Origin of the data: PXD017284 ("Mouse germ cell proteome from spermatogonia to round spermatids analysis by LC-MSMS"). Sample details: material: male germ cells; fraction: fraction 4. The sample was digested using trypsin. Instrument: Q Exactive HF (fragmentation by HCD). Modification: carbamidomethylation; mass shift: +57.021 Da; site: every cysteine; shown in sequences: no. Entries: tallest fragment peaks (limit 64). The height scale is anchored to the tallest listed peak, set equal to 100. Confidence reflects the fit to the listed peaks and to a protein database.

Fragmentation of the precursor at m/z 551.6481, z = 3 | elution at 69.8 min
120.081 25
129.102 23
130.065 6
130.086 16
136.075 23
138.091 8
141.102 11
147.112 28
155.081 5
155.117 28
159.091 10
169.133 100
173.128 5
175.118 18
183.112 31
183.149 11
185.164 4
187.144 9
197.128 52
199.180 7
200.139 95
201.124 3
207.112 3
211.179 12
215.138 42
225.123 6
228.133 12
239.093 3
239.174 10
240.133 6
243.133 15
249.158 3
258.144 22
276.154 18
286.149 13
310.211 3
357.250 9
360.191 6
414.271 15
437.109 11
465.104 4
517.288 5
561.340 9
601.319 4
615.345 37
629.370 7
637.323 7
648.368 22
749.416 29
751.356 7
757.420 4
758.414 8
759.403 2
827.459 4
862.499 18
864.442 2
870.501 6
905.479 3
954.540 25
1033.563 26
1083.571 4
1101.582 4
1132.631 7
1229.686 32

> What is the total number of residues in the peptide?
Residue count: 14.

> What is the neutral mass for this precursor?
Neutral mass = 3 × (m/z − 1.00728) = 1651.922 Da.

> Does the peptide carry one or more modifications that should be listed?
No modification to report.

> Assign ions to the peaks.
147.112 = y1+ +K | 276.154 = y2+ +E | 601.319 = y5+ +PLD | 757.420 = y6+ +R | 870.501 = y7+ +L | 1033.563 = y8+ +Y | 517.288 = y8++ | 1132.631 = y9+ +V | 1229.686 = y10+ +P | 615.345 = y10++ | 228.133 = b2+ +NL | 129.102 = y1-H2O+ | 130.086 = y1-NH3+ | 258.144 = y2-H2O+ | 200.139 = a2+ | 310.211 = LPV internal | 360.191 = PVY internal | 136.075 = Imm-Y

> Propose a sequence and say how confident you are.
NLPVPVYLRPLDEK
P(correct): 99%

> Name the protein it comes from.
C-Jun-amino-terminal kinase-interacting protein 4 (Spag9, Q58A65), residues 668 to 681.

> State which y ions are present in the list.
y1, y2, y5, y6, y7, y8, y9 and y10.

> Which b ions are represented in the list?
b2.

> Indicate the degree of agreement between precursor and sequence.
With a calculated m/z of 551.6505, the error comes to -4.4 ppm.